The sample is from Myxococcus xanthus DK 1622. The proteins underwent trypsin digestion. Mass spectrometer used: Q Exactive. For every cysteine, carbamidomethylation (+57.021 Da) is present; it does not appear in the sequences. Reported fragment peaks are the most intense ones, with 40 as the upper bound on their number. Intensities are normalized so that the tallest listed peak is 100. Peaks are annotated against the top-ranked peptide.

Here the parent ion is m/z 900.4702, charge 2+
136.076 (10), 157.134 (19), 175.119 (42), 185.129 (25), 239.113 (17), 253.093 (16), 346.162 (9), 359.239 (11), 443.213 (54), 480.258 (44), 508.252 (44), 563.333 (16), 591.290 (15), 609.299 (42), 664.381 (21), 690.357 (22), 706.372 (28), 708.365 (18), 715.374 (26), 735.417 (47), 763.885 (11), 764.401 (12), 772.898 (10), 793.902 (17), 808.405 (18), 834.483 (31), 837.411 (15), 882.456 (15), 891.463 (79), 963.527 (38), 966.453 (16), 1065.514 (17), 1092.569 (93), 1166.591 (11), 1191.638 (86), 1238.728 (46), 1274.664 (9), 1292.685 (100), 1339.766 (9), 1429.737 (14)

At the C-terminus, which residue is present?
R, that is, arginine.

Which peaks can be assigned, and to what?
157.134 is a2; 175.119 is y1; 185.129 is b2; 239.113 is int. HT; 253.093 is int. DH; 359.239 is y3; 480.258 is a5; 508.252 is b5; 563.333 is y5; 591.290 is b6-H2O; 609.299 is b6; 664.381 is y6; 690.357 is b7-H2O; 706.372 is y13-H2O²⁺; 708.365 is b7; 715.374 is y13²⁺; 735.417 is y7; 763.885 is y14-H2O²⁺; 808.405 is y15²⁺; 834.483 is y8; 837.411 is b8; 891.463 is p-H2O²⁺; 963.527 is y9; 966.453 is b9; 1065.514 is b10; 1092.569 is y10; 1191.638 is y11; 1274.664 is y12-H2O; 1292.685 is y12; 1429.737 is y13

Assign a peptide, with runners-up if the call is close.
ALADHTVEEVATGFAIR [0.99]

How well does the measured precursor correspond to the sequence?
Referenced to the computed m/z of 900.4680, the error is +2.5 ppm.